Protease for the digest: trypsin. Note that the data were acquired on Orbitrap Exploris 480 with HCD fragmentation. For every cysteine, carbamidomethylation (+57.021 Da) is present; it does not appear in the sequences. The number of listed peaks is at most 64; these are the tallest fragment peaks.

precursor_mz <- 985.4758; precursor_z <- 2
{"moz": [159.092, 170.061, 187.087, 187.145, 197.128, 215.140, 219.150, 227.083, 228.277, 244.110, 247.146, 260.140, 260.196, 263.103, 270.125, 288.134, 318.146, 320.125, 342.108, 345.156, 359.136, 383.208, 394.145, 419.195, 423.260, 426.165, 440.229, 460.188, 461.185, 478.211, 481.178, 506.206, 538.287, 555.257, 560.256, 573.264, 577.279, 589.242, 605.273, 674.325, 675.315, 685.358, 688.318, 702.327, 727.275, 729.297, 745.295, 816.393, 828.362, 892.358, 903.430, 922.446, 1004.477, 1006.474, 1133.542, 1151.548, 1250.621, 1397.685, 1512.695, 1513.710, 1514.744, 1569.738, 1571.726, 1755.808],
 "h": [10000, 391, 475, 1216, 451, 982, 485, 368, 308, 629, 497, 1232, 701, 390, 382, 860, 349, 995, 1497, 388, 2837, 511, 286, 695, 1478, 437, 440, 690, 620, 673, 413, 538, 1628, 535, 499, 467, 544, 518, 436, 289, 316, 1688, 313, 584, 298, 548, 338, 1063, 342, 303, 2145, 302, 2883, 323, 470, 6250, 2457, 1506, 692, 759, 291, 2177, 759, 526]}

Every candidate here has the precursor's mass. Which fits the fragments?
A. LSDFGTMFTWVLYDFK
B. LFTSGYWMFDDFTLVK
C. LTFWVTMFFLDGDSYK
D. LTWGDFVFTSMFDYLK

The answer is D. Matched b and y ions: 1 for A, 0 for B, 2 for C and 15 for D.

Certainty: 0.99
Annotation:
imm(W)	159.092
a2	187.145
b2-H2O	197.128
b2	215.140
int. FV-CO	219.150
int. WG	244.110
int. FV	247.146
int. TW-CO	260.140
y2	260.196
int. DF	263.103
int. TW-H2O	270.125
int. TW	288.134
int. GDF	320.125
int. TWG	345.156
int. WGD	359.136
b3-H2O	383.208
int. MFD	394.145
int. GDFV	419.195
y3	423.260
int. FDY	426.165
b4-H2O	440.229
int. SMFD	481.178
int. WGDF	506.206
y4	538.287
b5-H2O	555.257
b5	573.264
y5	685.358
b6-H2O	702.327
y6	816.393
y7	903.430
y8	1004.477
y9-H2O	1133.542
y9	1151.548
y10	1250.621
y11	1397.685
y12	1512.695
y12 M+1	1513.710
y13	1569.738
y14	1755.808